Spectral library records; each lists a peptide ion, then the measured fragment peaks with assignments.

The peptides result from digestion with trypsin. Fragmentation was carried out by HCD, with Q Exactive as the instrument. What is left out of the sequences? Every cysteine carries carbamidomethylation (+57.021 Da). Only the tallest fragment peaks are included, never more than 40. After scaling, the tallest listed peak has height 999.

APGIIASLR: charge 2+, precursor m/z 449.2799
- 70.066;564 = immonium P
- 72.081;223
- 84.045;78
- 84.081;121
- 86.097;999 = immonium L/I
- 104.053;49
- 110.072;48
- 120.081;309
- 129.102;222
- 130.086;61
- 136.076;133
- 141.102;150 = a2
- 143.118;80
- 147.113;96
- 155.081;115
- 169.097;76 = b2
- 169.133;131
- 175.119;164 = y1
- 177.031;95
- 183.149;65
- 185.165;88
- 187.144;52
- 197.128;121
- 201.123;197
- 226.118;75 = b3
- 231.113;50
- 233.057;96
- 251.068;536
- 268.165;99 = internal PGI
- 311.207;60
- 413.760;70 = y8(2+)
- 418.677;49
- 439.680;108
- 440.183;331
- 446.272;98 = y4
- 489.278;56
- 547.263;66
- 559.356;162 = y5
- 647.318;69
- 729.462;132 = y7
Match confidence: almost certain, 99%

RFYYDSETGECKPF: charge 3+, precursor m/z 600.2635
- 129.102;826
- 133.043;334 = immonium C(cam)
- 136.076;571 = immonium Y
- 141.066;73 = internal TG-H2O
- 159.076;202 = internal TG
- 187.071;155 = internal GE
- 199.071;161 = internal SE-H2O
- 213.087;78
- 215.139;106
- 217.082;119 = internal SE
- 249.160;104
- 263.139;737 = y2
- 271.122;293
- 272.103;223
- 279.098;87 = internal YD
- 288.119;113 = internal ETG
- 289.132;850 = internal CK
- 290.080;147 = internal EC
- 304.176;95 = b2
- 347.102;319 = internal GEC
- 348.110;71
- 391.233;178 = y3
- 439.242;100 = a3
- 448.150;134 = internal TGEC
- 467.240;476 = b3
- 472.201;71 = b7-H2O(2+)
- 551.265;220 = y4
- 602.307;138 = a4
- 630.302;346 = b4
- 680.307;80 = y5
- 728.306;95 = b5-NH3
- 737.327;243 = y6
- 745.329;999 = b5
- 804.362;78 = a6
- 814.351;352 = b6-H2O
- 815.343;114
- 832.361;408 = b6
- 838.375;121 = y7
- 933.407;249 = a7
- 961.405;436 = b7
Match confidence: almost certain, 99%